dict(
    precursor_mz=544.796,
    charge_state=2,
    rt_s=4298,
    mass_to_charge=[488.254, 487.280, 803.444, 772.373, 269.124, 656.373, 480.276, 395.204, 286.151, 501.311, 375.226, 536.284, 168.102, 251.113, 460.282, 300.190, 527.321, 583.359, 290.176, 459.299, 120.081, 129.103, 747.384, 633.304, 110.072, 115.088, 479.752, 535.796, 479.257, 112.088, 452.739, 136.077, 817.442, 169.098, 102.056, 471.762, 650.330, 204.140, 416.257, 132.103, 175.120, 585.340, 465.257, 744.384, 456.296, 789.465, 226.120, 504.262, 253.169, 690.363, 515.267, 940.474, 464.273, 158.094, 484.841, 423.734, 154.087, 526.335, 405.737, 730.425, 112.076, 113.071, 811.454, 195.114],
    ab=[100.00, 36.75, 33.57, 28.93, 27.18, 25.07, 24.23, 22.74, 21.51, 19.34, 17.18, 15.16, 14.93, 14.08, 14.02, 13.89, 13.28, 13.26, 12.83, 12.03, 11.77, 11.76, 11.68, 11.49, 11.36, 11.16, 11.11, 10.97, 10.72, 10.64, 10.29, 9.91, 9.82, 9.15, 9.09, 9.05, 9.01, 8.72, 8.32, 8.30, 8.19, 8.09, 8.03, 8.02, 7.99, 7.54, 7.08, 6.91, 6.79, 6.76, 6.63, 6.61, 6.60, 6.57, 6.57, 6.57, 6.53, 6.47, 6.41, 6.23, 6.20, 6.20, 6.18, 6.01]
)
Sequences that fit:
#1 ERFAERPAL	firm, 99%
Modifications: none; Explained intensity: 38%; Cleavages seen: 7 of 8; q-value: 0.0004
Identified fragments:
102.056 a1
112.088 imm(R-NH3)
120.081 imm(F)
132.103 y1
269.124 b2-NH3
286.151 b2
300.190 y3
395.204 b6 2+
456.296 y4
471.762 y8-NH3 2+
479.257 b8 2+
480.276 y8 2+
504.262 b4
535.796 precursor-H2O 2+
536.284 precursor-NH3 2+
585.340 y5
633.304 b5
656.373 y6
772.373 b6-NH3
803.444 y7
940.474 b8-NH3

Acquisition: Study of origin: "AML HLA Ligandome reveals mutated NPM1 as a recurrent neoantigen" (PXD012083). The sample material stems from Homo sapiens. Sample details: material: peripheral blood mononuclear cells; clinical group: acute myeloid leukemia; extract: HLA-bound peptides (immunoprecipitation). Prep note: protease digestion skipped. Tandem mass spectra were obtained by HCD.